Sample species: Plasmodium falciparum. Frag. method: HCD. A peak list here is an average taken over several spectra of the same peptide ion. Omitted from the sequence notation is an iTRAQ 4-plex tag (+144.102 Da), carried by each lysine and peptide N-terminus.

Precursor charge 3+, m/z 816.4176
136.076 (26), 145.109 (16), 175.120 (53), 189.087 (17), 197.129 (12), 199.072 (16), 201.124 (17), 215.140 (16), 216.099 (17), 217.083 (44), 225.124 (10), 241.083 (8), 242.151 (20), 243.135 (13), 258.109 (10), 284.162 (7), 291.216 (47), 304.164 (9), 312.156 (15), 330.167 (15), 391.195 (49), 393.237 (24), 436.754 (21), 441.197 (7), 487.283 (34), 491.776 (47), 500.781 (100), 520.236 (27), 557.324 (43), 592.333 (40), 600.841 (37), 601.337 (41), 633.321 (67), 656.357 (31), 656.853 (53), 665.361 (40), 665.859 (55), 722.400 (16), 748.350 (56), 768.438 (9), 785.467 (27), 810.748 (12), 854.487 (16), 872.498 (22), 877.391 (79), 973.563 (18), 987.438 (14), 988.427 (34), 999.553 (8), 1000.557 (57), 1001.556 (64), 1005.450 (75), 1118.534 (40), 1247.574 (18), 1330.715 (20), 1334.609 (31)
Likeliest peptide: IRELESQISELQEDLESER (prob. 99%)
Mods: only the fixed ones
Chemical formula: C99[13C]3H171N28[15N]O40
Cleavages seen: 14 of 18
Ions assigned:
* 145.109 = cleaved tag
* 175.120 = y_1
* 189.087 = ES-CO internal
* 199.072 = ES-H2O internal
* 201.124 = IS internal
* 215.140 = EL-CO internal
* 216.099 = SQ internal
* 217.083 = ES internal
* 225.124 = EL-H2O internal
* 242.151 = QI internal
* 243.135 = EL internal
* 258.109 = QE internal
* 304.164 = y_2
* 312.156 = LES-H2O internal
* 330.167 = LES internal
* 391.195 = y_3
* 393.237 = b_5^2
* 436.754 = b_6^2
* 491.776 = b_7-H2O^2
* 500.781 = b_7^2
* 520.236 = y_4
* 557.324 = b_8^2
* 592.333 = b_9-NH3^2
* 600.841 = b_9^2
* 601.337 = b_9^2 isotope
* 633.321 = y_5
* 656.357 = b_10-H2O^2
* 656.853 = b_10-NH3^2
* 665.361 = b_10^2
* 665.859 = b_10^2 isotope
* 748.350 = y_6
* 768.438 = b_5-NH3
* 785.467 = b_5
* 810.748 = p-NH3^3
* 854.487 = b_6-H2O
* 872.498 = b_6
* 877.391 = y_7
* 987.438 = y_8-H2O
* 988.427 = y_8-NH3
* 1000.557 = b_7
* 1001.556 = b_7 isotope
* 1005.450 = y_8
* 1118.534 = y_9
* 1247.574 = y_10
* 1334.609 = y_11